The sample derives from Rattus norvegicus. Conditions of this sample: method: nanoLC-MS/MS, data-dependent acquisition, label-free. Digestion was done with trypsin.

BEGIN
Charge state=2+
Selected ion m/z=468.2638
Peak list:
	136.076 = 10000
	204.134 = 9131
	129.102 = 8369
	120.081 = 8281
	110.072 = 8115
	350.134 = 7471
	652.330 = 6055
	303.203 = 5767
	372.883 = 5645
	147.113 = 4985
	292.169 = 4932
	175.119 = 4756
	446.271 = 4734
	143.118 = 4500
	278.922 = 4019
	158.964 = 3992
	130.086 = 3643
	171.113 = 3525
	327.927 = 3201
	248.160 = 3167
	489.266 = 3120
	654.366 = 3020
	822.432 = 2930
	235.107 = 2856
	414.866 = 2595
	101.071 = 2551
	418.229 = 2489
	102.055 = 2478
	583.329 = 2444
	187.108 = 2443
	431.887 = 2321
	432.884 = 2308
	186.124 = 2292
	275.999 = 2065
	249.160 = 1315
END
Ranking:
#1 LGIYADVGK | 99%
PTMs: none
Share of listed intensity explained: 51%
From protein: Alpha-galactosidase (Gla, A0ABK0LNX9)
Position in protein: 133-141
Order not fixed by the main ion series: none
Explained peaks:
- y1, 147.11
- y2, 204.13
- y3, 303.20
- y4, 418.23
- y5, 489.27
- y6, 652.33
- y8, 822.43
- b2, 171.11
- y1-H2O, 129.10
- y1-NH3, 130.09
- y2-H2O, 186.12
- y2-NH3, 187.11
- a2, 143.12
- internal-YAD, 350.13
- imm Y, 136.08